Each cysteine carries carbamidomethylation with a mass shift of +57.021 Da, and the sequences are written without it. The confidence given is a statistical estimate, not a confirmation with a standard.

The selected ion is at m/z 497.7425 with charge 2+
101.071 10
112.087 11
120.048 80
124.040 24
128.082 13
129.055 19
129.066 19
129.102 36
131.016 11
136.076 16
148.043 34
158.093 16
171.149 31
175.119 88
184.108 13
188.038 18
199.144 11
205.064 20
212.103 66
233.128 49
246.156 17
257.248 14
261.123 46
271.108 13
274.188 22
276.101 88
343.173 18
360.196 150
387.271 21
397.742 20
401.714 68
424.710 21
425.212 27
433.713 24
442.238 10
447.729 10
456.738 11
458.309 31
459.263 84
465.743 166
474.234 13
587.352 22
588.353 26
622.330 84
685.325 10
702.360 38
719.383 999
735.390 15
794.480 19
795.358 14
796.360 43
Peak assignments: 175.119 -> y1 | 246.156 -> y2 | 360.196 -> y3 | 459.263 -> y4 | 622.330 -> y5 | 719.383 -> y6 | 433.713 -> y7++ | 129.066 -> b2 | 276.101 -> b3 | 158.093 -> y1-NH3 | 343.173 -> y3-NH3 | 442.238 -> y4-NH3 | 702.360 -> y6-NH3 | 401.714 -> y7-CH4SO++ | 212.103 -> b3-CH4SO | 685.325 -> b7-CH4SO | 101.071 -> a2 | 465.743 -> parent-CH4SO++ | 205.064 -> GM(+15.99) internal | 233.128 -> PY-CO internal | 261.123 -> PY internal | 474.234 -> PYVN internal | 112.087 -> Imm-R-NH3 | 136.076 -> Imm-Y
Proposed peptide: AGM(+15.99)PYVNAR
Reliability: very high
Elemental formula: C42H67N13O13S; Intensity explained: 77%; Bond coverage: 7 of 8; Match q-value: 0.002; Source protein: Small ribosomal subunit protein uS2 (rpsB, Q2SWZ8); Residues: 86-94; Species: Burkholderia thailandensis; Residues the ladder does not order: A1-G2

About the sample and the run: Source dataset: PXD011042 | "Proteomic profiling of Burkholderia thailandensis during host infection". The study's record names Homo sapiens and Burkholderia thailandensis. Recorded for this sample: extract: total lysate (input); fraction: gel band 9. Proteins were digested with trypsin. The mass spectrometer used for acquisition was Q Exactive.